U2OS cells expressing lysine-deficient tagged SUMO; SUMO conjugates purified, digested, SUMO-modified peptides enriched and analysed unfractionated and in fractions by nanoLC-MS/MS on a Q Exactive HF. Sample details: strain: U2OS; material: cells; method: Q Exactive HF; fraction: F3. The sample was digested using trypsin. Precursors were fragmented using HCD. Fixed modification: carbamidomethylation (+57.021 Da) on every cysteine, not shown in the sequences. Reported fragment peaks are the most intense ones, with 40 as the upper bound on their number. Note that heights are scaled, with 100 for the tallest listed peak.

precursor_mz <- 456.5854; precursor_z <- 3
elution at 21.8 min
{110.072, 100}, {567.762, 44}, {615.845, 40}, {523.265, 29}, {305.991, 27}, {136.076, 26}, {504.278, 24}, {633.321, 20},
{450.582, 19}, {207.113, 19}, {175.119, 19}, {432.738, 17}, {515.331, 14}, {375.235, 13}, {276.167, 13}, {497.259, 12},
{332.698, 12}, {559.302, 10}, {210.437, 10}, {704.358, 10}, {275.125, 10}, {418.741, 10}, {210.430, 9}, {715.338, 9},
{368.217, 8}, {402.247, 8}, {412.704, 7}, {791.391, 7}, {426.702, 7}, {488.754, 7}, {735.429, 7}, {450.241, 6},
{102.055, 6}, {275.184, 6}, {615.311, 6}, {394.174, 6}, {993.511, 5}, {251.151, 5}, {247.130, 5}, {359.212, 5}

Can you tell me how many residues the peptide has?
It has 12 residues.

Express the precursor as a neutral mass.
The m/z less the proton mass (1.00728), all multiplied by 3, is 1366.734 Da.

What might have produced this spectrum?
HLRGLSAEEVTR
Estimated confidence: confident, 99%

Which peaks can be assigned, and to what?
y(1) (175.12); y(2) (276.17); y(3) (375.24); y(4) (504.28); y(5) (633.32); y(6) (704.36); y(7) (791.39); y(10)(2+) (559.30); y(11)(2+) (615.85); b(2) (251.15); b(6)(2+) (332.70); b(7) (735.43); b(7)(2+) (368.22); b(8)(2+) (432.74); b(9) (993.51); b(9)(2+) (497.26); y(5)-H2O (615.31); b(7)-H2O(2+) (359.21); precursor-H2O(3+) (450.58); imm. E (102.06); imm. H (110.07)

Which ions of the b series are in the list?
b2, b6, b7, b8 and b9.